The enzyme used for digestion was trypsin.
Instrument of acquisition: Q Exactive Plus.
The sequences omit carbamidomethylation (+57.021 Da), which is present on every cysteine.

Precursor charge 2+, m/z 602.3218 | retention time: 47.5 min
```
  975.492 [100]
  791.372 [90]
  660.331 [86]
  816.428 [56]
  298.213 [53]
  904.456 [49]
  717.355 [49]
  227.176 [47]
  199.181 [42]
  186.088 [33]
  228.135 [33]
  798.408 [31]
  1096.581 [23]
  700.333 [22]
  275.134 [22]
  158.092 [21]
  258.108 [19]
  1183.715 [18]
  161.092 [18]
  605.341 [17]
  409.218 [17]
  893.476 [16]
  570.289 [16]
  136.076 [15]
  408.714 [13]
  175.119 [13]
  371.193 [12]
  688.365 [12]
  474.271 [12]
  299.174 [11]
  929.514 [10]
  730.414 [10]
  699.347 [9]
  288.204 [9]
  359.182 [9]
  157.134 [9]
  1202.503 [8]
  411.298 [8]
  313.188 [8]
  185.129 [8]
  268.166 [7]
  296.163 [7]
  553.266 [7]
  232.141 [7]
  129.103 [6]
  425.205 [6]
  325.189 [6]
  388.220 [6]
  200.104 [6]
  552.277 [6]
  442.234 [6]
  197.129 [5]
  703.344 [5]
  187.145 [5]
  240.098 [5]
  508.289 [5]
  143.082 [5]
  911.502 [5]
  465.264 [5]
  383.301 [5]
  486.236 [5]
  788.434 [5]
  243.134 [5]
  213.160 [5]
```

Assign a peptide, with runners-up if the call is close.
QAIEQFVINAA [99%]

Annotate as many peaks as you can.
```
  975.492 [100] [?]
  791.372 [90] [?]
  660.331 [86] [?]
  816.428 [56] [b7]
  298.213 [53] [?]
  904.456 [49] [?]
  717.355 [49] [b6]
  227.176 [47] [?]
  199.181 [42] [?]
  186.088 [33] [?]
  228.135 [33] [?]
  798.408 [31] [?]
  1096.581 [23] [b10-H2O]
  700.333 [22] [b6-NH3]
  275.134 [22] [y3]
  158.092 [21] [?]
  258.108 [19] [y3-NH3]
  1183.715 [18] [?]
  161.092 [18] [y2]
  605.341 [17] [?]
  409.218 [17] [?]
  893.476 [16] [?]
  570.289 [16] [b5]
  136.076 [15] [?]
  408.714 [13] [?]
  175.119 [13] [?]
  371.193 [12] [y4-NH3]
  688.365 [12] [?]
  474.271 [12] [internal FVIN]
  299.174 [11] [internal INA]
  929.514 [10] [b8]
  730.414 [10] [?]
  699.347 [9] [b6-H2O]
  288.204 [9] [?]
  359.182 [9] [?]
  157.134 [9] [?]
  1202.503 [8] [?]
  411.298 [8] [?]
  313.188 [8] [b3]
  185.129 [8] [?]
  268.166 [7] [?]
  296.163 [7] [b3-NH3]
  553.266 [7] [b5-NH3]
  232.141 [7] [?]
  129.103 [6] [?]
  425.205 [6] [b4-NH3]
  325.189 [6] [?]
  388.220 [6] [y4]
  200.104 [6] [b2]
  552.277 [6] [b5-H2O]
  442.234 [6] [b4]
  197.129 [5] [?]
  703.344 [5] [?]
  187.145 [5] [?]
  240.098 [5] [?]
  508.289 [5] [?]
  143.082 [5] [y2-H2O]
  911.502 [5] [b8-H2O]
  465.264 [5] [?]
  383.301 [5] [?]
  486.236 [5] [?]
  788.434 [5] [a7]
  243.134 [5] [?]
  213.160 [5] [?]
```

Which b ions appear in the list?
b2, b3, b4, b5, b6, b7 and b8.

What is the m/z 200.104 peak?
The peak at m/z 200.104 comes from b2, that is, the first 2 residues (QA), charge 1+.